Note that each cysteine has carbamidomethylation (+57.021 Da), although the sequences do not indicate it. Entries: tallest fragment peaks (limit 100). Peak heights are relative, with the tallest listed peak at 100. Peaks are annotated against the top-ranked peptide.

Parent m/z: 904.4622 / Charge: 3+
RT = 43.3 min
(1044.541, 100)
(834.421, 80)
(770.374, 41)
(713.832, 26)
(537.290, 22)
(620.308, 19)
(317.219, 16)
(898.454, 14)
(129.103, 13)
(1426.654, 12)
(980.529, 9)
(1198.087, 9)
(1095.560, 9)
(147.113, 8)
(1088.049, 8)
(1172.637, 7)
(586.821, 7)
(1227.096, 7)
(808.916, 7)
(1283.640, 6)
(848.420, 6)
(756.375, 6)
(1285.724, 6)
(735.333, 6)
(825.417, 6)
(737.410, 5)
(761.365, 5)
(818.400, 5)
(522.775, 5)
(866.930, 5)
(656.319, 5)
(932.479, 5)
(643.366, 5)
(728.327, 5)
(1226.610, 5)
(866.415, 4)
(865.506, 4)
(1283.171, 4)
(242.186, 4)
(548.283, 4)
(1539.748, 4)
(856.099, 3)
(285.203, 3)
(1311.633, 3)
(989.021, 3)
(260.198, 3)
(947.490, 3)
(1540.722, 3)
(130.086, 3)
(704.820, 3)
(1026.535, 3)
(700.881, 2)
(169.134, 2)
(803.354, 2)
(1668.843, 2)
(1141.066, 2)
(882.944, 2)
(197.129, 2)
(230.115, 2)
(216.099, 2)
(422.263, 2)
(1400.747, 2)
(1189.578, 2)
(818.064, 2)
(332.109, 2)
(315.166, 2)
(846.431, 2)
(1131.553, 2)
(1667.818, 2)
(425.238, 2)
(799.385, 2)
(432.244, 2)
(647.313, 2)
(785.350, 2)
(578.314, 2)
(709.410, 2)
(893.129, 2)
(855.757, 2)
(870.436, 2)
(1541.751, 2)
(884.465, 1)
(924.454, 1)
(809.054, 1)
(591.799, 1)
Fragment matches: 1044.541 (y10), 834.421 (b14++), 770.374 (b13++), 713.832 (b12++), 537.290 (b4), 620.308 (y6), 317.219 (y3), 898.454 (precursor-H2O+++), 129.103 (y1-H2O), 1426.654 (b12), 980.529 (b8), 1198.087 (b21++), 1095.560 (b9), 147.113 (y1), 1088.049 (y20++), 1172.637 (y11), 586.821 (y11++), 808.916 (y15++), 1283.640 (a11), 848.420 (y8), 1285.724 (y12), 735.333 (y7), 825.417 (b14-H2O++), 737.410 (b6), 761.365 (b13-H2O++), 522.775 (y10++), 656.319 (b11++), 932.479 (b16++), 643.366 (y12++), 1226.610 (b22++), 865.506 (b7), 242.186 (y2-H2O), 548.283 (b9++), 1539.748 (b13), 285.203 (b2), 1311.633 (b11), 989.021 (b17++), 260.198 (y2), 947.490 (y9), 130.086 (y1-NH3), 704.820 (b12-H2O++), 1026.535 (y10-H2O), 700.881 (y13++), 169.134 (int PV-CO), 882.944 (b15++), 197.129 (int PV), 422.263 (b3), 1400.747 (y13), 1189.578 (b21-NH3++), 332.109 (int DSE), 1131.553 (b20-H2O++), 1667.818 (b14), 425.238 (int PVID), 432.244 (y4), 647.313 (b11-H2O++), 578.314 (y11-NH3++), 709.410 (a6), 591.799 (b10++)
ID: RKHDSIKDDSEDLKPVIDGMDGIK
Match confidence: confident
Modifications: none; Chemical formula: C114H191N33O41S; Calculated mass: 2710.3596 Da; Bonds covered: 20 of 23

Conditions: The sample material stems from Homo sapiens. Which fragmentation method? HCD.